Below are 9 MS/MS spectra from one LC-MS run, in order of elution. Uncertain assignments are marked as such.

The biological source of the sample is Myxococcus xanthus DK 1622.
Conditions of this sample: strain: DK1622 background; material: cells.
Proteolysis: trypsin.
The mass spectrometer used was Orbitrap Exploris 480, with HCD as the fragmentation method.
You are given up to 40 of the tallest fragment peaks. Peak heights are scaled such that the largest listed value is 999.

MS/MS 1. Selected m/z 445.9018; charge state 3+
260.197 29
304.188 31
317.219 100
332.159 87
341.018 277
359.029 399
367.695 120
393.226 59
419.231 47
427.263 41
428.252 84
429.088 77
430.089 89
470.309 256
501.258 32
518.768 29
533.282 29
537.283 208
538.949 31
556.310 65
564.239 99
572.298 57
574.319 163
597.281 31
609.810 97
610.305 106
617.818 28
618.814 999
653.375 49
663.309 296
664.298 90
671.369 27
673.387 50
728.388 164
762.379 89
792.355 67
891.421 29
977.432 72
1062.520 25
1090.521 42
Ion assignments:
- 260.197: y2 +IK
- 317.219: y3 +G
- 574.319: y5 +EQ
- 673.387: y6 +V
- 537.283: y9++ +RED
- 618.814: y10++ +Y
- 663.309: b5
- 332.159: b5++
- 762.379: b6 +V
- 891.421: b7 +E
- 427.263: y4-H2O
- 428.252: y4-NH3
- 556.310: y5-H2O
- 609.810: y10-H2O++
- 610.305: y10-NH3++
- 564.239: internal YRED
ID: VYREDVEQGIK (99%)
Cleavages seen: 7 of 10 | Cleavage: one end was not made by the enzyme

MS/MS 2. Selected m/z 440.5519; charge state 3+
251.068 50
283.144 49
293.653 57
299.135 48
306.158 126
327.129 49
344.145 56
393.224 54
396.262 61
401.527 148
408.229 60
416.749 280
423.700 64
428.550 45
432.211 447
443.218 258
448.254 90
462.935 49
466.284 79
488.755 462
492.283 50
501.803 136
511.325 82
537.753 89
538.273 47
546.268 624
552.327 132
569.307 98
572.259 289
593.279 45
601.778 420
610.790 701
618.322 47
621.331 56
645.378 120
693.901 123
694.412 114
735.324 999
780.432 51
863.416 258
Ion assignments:
- 306.158: y2 +MR
- 443.218: y3 +H
- 572.259: y4 +E
- 735.324: y5 +Y
- 863.416: y6 +K
- 432.211: y6++
- 488.755: y7++ +L
- 546.268: y8++ +D
- 610.790: y9++ +E
- 344.145: b3 +VED
- 423.700: y6-NH3++
- 537.753: y8-NH3++
- 601.778: y9-H2O++
ID: VEDLKYEHMR (99%)
Cleavages seen: 8 of 9 | Cleavage: one end was not made by the enzyme

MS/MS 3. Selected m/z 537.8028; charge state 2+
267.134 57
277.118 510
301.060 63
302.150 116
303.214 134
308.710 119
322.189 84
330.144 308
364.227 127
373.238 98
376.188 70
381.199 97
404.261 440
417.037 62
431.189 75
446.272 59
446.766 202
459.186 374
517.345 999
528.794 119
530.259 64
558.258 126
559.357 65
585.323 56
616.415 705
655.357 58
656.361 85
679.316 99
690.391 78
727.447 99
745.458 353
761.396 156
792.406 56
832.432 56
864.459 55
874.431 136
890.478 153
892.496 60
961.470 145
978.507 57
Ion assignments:
- 446.272: y4
- 559.357: y5 +L
- 690.391: y6 +M
- 890.478: y8 +AE
- 528.794: precursor-H2O++
ID: LAAEMLAISR (85%) or none of these (15%)
Cleavages seen: 4 of 9

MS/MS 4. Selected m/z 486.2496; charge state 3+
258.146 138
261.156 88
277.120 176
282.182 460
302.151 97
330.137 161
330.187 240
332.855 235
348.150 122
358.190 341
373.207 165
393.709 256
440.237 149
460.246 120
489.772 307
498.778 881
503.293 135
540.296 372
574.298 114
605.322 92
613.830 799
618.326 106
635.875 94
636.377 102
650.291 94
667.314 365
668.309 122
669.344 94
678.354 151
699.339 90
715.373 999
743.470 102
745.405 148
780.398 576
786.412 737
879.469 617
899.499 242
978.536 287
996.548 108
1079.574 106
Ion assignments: -
ID: unknown

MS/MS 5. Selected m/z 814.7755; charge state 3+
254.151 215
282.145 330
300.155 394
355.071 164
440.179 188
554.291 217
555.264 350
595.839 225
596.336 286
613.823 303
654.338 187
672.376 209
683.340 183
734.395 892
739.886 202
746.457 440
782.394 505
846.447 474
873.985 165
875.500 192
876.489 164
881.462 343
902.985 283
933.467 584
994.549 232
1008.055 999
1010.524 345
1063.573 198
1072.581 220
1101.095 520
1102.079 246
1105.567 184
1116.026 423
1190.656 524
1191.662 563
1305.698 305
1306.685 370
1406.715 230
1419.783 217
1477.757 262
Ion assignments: -
ID: unassigned

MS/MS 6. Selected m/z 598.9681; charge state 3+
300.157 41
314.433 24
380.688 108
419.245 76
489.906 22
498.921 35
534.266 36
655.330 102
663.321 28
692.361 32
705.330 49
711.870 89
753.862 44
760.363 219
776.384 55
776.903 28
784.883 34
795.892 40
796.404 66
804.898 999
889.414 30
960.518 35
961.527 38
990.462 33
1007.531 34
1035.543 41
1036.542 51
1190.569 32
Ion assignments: -
ID: no reliable match

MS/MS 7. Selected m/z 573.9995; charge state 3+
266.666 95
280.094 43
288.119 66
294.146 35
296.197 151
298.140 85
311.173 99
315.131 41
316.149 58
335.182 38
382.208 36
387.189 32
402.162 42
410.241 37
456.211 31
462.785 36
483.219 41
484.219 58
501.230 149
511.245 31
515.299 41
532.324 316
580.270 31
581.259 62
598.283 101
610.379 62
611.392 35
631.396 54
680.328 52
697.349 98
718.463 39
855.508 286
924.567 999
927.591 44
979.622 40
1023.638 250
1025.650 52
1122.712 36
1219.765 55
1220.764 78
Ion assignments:
- 532.324: y4
- 266.666: y4++
- 631.396: y5 +V
- 924.567: y8 +PT(-18.01)L
- 462.785: y8++
- 1023.638: y9 +V
- 1122.712: y10 +V
- 1219.765: y11 +P
- 610.379: y11++
- 316.149: b3 +VSE
- 387.189: b4 +A
- 501.230: b5 +N
- 598.283: b6 +P
- 697.349: b7 +V
- 515.299: y4-NH3
- 298.140: b3-H2O
- 483.219: b5-H2O
- 580.270: b6-H2O
- 581.259: b6-NH3
- 680.328: b7-NH3
- 288.119: internal SEA
- 296.197: internal PVV
- 311.173: internal NPV
- 315.131: internal EAN
- 382.208: internal ANPV
- 402.162: internal SEAN
- 410.241: internal NPVV
- 1220.764: y11 13C
ID: VSEANPVVPT(-18.01)LVPLFR (85%) or none of these (15%)
Cleavages seen: 8 of 15

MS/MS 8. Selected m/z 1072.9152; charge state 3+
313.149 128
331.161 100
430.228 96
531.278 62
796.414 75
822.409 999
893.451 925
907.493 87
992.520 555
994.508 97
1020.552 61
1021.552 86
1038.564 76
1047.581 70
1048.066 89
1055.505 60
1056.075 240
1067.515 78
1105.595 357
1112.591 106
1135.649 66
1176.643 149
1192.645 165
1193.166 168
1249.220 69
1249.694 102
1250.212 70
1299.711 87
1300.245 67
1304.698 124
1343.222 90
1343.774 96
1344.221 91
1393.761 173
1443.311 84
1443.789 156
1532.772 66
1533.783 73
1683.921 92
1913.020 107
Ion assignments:
- 822.409: y8
- 893.451: y9 +A
- 992.520: y10 +V
- 1105.595: y11 +L
- 1176.643: y12 +A
- 1304.698: y13 +Q
- 1192.645: y23++
- 1299.711: y25++ +TL
- 1343.222: y26++ +S
- 1393.761: y27++ +T
- 1443.311: y28++ +V
- 331.161: b4
- 430.228: b5 +V
- 531.278: b6 +T
- 1683.921: b17
- 1020.552: b20++ +EVQ
- 1056.075: b21++ +A
- 1112.591: b22++ +L
- 1047.581: y20-NH3++
- 313.149: b4-H2O
ID: SGSVVTSTLN(+0.98)GTRPLLVEVQALVAPTGYGTAR at M+1 (90%)
Cleavages seen: 12 of 31

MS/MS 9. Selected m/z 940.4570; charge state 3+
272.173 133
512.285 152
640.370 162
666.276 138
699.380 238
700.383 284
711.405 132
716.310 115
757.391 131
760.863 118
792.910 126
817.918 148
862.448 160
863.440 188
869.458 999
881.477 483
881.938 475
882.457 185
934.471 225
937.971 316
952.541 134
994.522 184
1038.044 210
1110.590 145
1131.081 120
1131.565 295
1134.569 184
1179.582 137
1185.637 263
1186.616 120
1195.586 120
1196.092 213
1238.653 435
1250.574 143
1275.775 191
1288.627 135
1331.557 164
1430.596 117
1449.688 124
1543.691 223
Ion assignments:
- 512.285: y4
- 1250.574: y11
- 1449.688: y14 +GAA
- 760.863: y15++ +A
- 937.971: y19++
- 994.522: y20++ +L
- 1038.044: y21++ +S
- 1131.081: y23++ +GE
- 1195.586: y24++ +E
- 1288.627: y26++ +GE
- 1196.092: y24++ 13C
ID: ELGEEGESLLGALAGAAAQHEASDAFFK at M+1 (90%)
Cleavages seen: 10 of 27